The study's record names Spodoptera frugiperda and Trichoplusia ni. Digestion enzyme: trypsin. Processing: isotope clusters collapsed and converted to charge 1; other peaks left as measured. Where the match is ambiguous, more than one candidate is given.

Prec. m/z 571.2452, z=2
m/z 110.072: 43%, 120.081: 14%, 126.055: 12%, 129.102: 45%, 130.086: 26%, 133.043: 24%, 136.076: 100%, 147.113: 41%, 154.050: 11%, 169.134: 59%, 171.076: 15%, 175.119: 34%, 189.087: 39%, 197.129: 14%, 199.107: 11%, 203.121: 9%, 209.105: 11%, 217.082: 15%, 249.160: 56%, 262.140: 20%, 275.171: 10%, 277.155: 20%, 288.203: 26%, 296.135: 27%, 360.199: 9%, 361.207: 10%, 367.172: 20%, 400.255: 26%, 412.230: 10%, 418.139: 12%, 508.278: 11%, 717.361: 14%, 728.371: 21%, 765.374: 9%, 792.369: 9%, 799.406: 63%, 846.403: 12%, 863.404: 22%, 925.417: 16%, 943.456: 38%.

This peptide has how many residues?
Number of residues: 9.

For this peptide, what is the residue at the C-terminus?
K = lysine.

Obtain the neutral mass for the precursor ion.
1140.476 Da. Working: subtract the proton mass 1.00728 from the m/z, then multiply by 2.

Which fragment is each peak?
120.08 (imm(F)), 129.10 (y1-H2O), 130.09 (y1-NH3), 133.04 (imm(C(cam))), 147.11 (y1), 189.09 (a2), 217.08 (b2), 262.14 (y2), 361.21 (y3), 418.14 (C[Carbamidomethyl]EQ internal), 508.28 (y4), 765.37 (y6), 925.42 (y7)

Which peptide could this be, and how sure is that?
SEC[Carbamidomethyl]EQFVDK
Confidence: 0.99